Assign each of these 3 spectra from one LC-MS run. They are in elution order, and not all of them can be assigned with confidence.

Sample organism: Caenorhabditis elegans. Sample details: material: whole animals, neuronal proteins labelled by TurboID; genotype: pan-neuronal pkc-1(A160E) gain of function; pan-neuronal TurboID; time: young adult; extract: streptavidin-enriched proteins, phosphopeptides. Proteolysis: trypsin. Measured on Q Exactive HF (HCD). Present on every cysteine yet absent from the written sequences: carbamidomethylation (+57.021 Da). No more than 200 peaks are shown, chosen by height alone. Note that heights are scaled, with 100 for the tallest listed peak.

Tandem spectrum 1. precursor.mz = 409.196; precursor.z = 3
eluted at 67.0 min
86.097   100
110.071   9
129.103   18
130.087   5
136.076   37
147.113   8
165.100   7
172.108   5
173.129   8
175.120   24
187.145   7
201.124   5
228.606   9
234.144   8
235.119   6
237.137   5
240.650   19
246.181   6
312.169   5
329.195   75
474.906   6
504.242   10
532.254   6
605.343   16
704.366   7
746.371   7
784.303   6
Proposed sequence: ERS[Phospho]PAYIPGR
Estimated probability: 0.90
Peak assignments: 86.097 (immonium L/I); 136.076 (immonium Y); 165.100 (y(3)++); 175.120 (y(1)+); 312.169 (y(3)-NH3+); 329.195 (y(3)+); 605.343 (y(5)+); 784.303 (b(6)+)

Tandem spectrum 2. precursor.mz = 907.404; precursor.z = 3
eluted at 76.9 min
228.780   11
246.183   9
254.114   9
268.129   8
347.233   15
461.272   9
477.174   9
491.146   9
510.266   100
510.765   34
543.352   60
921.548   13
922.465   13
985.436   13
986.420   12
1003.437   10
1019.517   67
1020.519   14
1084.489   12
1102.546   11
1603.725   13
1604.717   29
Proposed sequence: [Acetyl]-T[Phospho]QQSDKDASVSETTTPPTT[Phospho]PVTVK
Estimated probability: 0.20
Competing matches: [Acetyl]-TQQSDKDASVS[Phospho]ETTTPPTT[Phospho]PVTVK [0.15]; [Acetyl]-TQQSDKDASVSET[Phospho]TTPPTT[Phospho]PVTVK [0.10]; [Acetyl]-TQQSDKDASVSETTT[Phospho]PPTT[Phospho]PVTVK [0.10]; other [0.45]
Peak assignments (first sequence): 246.183 (y(2)+); 254.114 (b(2)-H3PO4+); 347.233 (y(3)+); 461.272 (y(9)-H3PO4++); 477.174 (int PPTT[Phospho]); 510.266 (y(9)++); 510.765 (y(9)++ isotope); 543.352 (y(5)+); 921.548 (y(9)-H3PO4+); 922.465 (y(8)+); 985.436 (b(9)-H3PO4+); 1019.517 (y(9)+); 1020.519 (y(9)+ isotope); 1084.489 (b(10)-H3PO4+); 1102.546 (y(10)-H2O+); 1603.725 (b(15)-H3PO4+)

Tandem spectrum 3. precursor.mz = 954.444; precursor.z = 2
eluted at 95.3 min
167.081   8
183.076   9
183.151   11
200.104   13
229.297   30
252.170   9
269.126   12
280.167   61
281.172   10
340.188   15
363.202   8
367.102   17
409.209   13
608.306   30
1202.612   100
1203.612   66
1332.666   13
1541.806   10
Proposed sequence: AQS[Phospho]PIEPMESQELIQK
Estimated probability: 0.60
Competing matches: other [0.40]
Peak assignments: 183.076 (b(2)-NH3+); 200.104 (b(2)+); 269.126 (b(3)-H3PO4+); 340.188 (int PIE); 367.102 (b(3)+); 608.306 (b(6)-H3PO4+); 1202.612 (y(10)+); 1203.612 (y(10)+ isotope); 1541.806 (y(13)+)